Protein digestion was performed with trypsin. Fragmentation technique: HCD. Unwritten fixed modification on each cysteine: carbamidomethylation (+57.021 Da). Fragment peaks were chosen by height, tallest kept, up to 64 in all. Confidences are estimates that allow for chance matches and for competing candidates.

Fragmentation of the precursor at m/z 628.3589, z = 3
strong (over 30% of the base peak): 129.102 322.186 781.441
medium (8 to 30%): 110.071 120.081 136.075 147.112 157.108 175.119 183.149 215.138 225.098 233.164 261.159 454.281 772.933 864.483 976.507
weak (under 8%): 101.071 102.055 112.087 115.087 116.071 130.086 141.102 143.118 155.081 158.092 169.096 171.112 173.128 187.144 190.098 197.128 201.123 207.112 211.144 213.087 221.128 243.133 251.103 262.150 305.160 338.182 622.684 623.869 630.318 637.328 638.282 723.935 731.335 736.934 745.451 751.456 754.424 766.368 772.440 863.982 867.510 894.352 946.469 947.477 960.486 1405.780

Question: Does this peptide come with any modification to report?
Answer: No reportable modification.

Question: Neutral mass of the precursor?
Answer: (m/z − 1.00728) × 3 = 1882.055 Da.

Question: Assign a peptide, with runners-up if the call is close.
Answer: RPIKGAAGRPLELSDFR, probability 99%

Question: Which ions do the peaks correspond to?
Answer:
  175.12 y1
  322.19 y2
  637.33 y5
  766.37 y6
  976.51 y8
  863.98 y16^2+
  751.46 b8
  454.28 b9^2+
  623.87 b12^2+
  723.94 b14^2+
  781.44 b15^2+
  157.11 y1-H2O
  158.09 y1-NH3
  305.16 y2-NH3
  772.44 b15-H2O^2+
  772.93 b15-NH3^2+
  622.68 precursor-NH3^3+
  173.13 LS-CO internal
  183.15 PI-CO internal
  201.12 LS internal
  211.14 PI internal
  215.14 LE-CO internal
  243.13 LE internal
  102.06 E immonium
  112.09 R-NH3 immonium
  120.08 F immonium
  864.48 y16^2+ isotope